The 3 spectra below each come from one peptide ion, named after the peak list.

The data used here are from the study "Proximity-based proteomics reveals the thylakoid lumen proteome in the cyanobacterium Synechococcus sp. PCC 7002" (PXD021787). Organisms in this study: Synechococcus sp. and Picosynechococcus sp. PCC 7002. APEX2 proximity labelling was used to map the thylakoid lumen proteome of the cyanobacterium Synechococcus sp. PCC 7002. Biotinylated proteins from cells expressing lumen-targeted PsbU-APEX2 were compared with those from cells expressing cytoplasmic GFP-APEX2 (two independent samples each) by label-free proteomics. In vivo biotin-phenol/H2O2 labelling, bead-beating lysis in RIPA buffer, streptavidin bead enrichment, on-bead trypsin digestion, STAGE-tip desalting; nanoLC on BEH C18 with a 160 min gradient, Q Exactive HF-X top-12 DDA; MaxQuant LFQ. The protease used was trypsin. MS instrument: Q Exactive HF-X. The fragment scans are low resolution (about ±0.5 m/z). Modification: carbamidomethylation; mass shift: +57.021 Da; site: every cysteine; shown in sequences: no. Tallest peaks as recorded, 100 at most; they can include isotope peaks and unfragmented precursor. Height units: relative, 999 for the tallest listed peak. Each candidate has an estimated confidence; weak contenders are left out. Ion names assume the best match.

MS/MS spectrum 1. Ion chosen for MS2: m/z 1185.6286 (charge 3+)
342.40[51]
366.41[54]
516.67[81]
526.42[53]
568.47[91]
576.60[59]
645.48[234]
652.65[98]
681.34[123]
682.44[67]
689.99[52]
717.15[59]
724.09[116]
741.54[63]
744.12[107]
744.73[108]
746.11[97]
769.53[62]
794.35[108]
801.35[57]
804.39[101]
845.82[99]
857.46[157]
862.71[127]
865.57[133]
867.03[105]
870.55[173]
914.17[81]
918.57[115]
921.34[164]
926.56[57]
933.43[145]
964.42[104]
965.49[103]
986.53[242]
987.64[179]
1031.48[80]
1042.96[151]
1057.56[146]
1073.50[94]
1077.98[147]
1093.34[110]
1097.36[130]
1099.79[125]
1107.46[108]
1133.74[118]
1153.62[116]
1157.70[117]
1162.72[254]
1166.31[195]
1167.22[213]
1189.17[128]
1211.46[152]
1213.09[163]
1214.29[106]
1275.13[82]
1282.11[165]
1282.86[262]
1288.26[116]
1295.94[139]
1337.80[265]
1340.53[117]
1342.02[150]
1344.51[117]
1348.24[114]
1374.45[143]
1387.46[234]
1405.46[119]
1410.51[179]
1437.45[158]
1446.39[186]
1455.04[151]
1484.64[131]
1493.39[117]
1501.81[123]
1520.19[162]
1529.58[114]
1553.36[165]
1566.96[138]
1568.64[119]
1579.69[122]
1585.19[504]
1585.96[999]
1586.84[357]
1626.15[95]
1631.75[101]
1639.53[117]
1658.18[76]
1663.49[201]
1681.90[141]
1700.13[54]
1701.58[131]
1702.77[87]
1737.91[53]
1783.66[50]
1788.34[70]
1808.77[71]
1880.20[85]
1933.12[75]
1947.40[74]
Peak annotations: 366.41 (b4-H2O+), 568.47 (b6+), 645.48 (y5+), 681.34 (b7+), 682.44 (b7+ 13C), 744.73 (y6+), 857.46 (y7+), 862.71 (b9-NH3+), 986.53 (y8+), 987.64 (y8+ 13C), 1057.56 (y27+++), 1099.79 (y9+), 1337.80 (y22++), 1342.02 (y11+), 1387.46 (y23++), 1405.46 (b25++), 1455.04 (b26++), 1493.39 (y25++), 1566.96 (b28-H2O++), 1585.19 (y27++), 1585.96 (y13+), 1586.84 (y13+ 13C), 1626.15 (b15+ or y28-H2O++), 1663.49 (y29++)
Interpretation: QVGVPSLVVFLNKEDQVDDEELLELVELEVR as its M+2 isotope
Match probability: 0.98
Explained intensity: 36%

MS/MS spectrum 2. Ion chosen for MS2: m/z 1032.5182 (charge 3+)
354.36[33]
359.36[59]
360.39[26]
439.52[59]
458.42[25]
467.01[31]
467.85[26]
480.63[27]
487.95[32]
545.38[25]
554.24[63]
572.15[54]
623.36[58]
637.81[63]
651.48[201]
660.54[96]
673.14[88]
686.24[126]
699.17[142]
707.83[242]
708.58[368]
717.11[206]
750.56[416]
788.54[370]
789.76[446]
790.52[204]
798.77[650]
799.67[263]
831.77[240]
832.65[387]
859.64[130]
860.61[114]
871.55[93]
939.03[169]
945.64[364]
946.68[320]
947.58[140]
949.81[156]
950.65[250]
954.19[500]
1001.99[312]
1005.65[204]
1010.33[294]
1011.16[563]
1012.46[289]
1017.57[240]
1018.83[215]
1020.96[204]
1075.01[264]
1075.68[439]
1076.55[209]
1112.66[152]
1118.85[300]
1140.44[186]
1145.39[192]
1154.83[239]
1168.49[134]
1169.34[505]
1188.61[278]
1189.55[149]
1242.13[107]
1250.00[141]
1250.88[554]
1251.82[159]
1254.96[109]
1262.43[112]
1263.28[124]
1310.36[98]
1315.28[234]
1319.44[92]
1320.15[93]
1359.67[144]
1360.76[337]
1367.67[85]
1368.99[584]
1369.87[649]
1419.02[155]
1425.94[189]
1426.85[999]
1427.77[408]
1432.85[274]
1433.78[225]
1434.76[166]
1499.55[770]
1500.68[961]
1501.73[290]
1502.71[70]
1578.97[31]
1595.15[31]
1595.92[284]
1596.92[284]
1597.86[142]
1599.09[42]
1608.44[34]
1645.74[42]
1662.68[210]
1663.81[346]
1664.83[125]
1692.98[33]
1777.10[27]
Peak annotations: 359.36 (y3+), 458.42 (y4+), 660.54 (b12++), 717.11 (b13++), 750.56 (y14++), 788.54 (y7+), 789.76 (b14-H2O++), 798.77 (b14++), 859.64 (y8+), 939.03 (y17++), 954.19 (b17++), 1005.65 (a9+), 1075.68 (y10+), 1076.55 (y10+ 13C), 1118.85 (b20++), 1145.39 (b21-H2O++), 1188.61 (y11+), 1189.55 (y11+ 13C), 1262.43 (b23++), 1310.36 (b24-H2O++), 1319.44 (b24++), 1368.99 (b25++), 1432.85 (b13+), 1433.78 (b13+ 13C), 1578.97 (b14-NH3+), 1595.92 (b14+), 1596.92 (b14+ 13C), 1692.98 (b15+)
Interpretation: RLGPFDYLAQGTLYPDVIESADTNVDPK as its M+1 isotope
Match probability: 0.98
Explained intensity: 31%

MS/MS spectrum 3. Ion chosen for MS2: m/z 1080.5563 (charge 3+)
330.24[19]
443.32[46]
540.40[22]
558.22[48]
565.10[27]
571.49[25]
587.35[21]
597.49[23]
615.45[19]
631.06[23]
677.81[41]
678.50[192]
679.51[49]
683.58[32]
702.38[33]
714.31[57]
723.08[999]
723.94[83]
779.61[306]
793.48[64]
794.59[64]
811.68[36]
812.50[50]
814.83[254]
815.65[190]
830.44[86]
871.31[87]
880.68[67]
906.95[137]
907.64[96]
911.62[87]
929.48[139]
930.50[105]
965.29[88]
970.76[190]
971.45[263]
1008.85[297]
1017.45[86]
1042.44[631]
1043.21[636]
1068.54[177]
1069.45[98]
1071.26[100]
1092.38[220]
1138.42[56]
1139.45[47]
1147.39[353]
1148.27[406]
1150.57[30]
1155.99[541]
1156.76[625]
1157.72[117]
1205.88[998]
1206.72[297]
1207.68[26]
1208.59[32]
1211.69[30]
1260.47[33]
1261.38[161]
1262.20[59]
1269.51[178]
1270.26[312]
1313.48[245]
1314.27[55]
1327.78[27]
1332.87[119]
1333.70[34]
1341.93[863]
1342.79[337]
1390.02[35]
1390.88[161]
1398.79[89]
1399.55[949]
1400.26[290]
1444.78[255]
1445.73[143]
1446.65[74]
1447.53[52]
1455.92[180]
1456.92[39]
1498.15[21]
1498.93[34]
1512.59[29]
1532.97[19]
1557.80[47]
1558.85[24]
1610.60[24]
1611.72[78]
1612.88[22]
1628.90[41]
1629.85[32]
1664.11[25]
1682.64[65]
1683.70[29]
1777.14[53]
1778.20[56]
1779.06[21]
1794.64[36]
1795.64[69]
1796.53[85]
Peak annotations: 330.24 (b3+), 443.32 (b4+), 540.40 (b5-H2O+), 558.22 (b5+), 597.49 (b6-H2O+), 615.45 (b6+), 631.06 (y12++), 678.50 (y6+), 679.51 (y6+ 13C), 702.38 (b7+), 723.08 (y14++), 779.61 (y15++), 793.48 (y7+), 812.50 (b8-H2O+), 814.83 (y16++), 830.44 (b8+), 871.31 (y17++), 880.68 (y8+), 906.95 (y18++), 911.62 (b9-H2O+), 929.48 (b9+), 930.50 (b9+ 13C), 1008.85 (y30+++), 1017.45 (y9+), 1042.44 (y21++), 1092.38 (y22++), 1147.39 (y23-H2O++), 1155.99 (y23++), 1205.88 (y24++), 1269.51 (y25++), 1313.48 (y26++), 1332.87 (y27-H2O++), 1341.93 (y27++), 1399.55 (y28++), 1444.78 (y14+), 1445.73 (y14+ 13C), 1455.92 (y29++), 1498.93 (b15+), 1512.59 (y30++), 1557.80 (y15+), 1558.85 (y15+ 13C), 1628.90 (y16+), 1629.85 (y16+ 13C)
Interpretation: SEILDGSQVQVGDVAIALPSSGVHSN[Deamidated]GFSLVR
Match probability: 0.95
Explained intensity: 59%